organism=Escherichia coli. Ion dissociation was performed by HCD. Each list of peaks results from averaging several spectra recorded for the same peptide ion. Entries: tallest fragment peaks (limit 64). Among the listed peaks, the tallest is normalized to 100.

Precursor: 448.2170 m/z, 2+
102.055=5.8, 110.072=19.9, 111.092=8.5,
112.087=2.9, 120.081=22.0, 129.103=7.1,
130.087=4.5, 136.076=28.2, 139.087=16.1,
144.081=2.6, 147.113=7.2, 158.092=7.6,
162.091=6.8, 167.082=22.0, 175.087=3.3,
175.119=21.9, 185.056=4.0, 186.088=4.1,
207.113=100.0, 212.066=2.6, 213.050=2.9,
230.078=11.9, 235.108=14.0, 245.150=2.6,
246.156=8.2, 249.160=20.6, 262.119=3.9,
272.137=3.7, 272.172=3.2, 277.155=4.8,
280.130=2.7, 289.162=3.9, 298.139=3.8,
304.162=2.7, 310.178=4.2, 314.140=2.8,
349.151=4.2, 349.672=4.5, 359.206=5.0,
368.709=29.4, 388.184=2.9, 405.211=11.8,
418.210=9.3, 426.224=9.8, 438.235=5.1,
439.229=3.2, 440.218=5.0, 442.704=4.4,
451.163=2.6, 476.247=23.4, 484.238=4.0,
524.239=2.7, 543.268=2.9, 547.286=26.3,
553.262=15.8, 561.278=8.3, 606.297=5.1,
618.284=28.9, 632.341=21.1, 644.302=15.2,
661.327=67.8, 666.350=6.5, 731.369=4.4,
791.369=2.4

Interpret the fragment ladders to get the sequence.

At charge 2+, a precursor m/z of 448.2170 gives a neutral mass of 894.419 Da.

From the C-terminus, the y series, with water plus one proton (19.018) as its origin:
y1 175.119: +156.101 = R
y2 304.162: +129.043 = E
y3 405.211: +101.049 = T
y4 476.247: +71.036 = A
y5 547.286: +71.039 = A
y6 661.327: +114.041 = N
The gap from the last y ion to the whole peptide (MH+) is 234.10, which corresponds to perhaps A + Y, or F + S, or H + P (order unknown)

The b series is read from the N-terminus and starts from a proton (1.007):
b2 235.108: +234.101 = perhaps A + Y, or F + S, or H + P (order unknown)
b3 349.151: +114.043 = N

That gives {234.101}NAATER; these steps do not settle the rest.

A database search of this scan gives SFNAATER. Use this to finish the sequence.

- SF: calculated 234.100, observed 234.101
Calculated mass 894.420 Da; observed 894.419 Da.

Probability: 0.99
Annotation: y1+ 175.119; y2+ 304.162; y3+ 405.211; y4+ 476.247; y5+ 547.286; y6+ 661.327; b2+ 235.108; b3+ 349.151; y1-NH3+ 158.092; y3-NH3+ 388.184; y6-NH3+ 644.302; y7-NH3+ 791.369; a2+ 207.113; internal NA 186.088; internal FN 262.119; imm E 102.055; imm R-NH3 112.087; imm F 120.081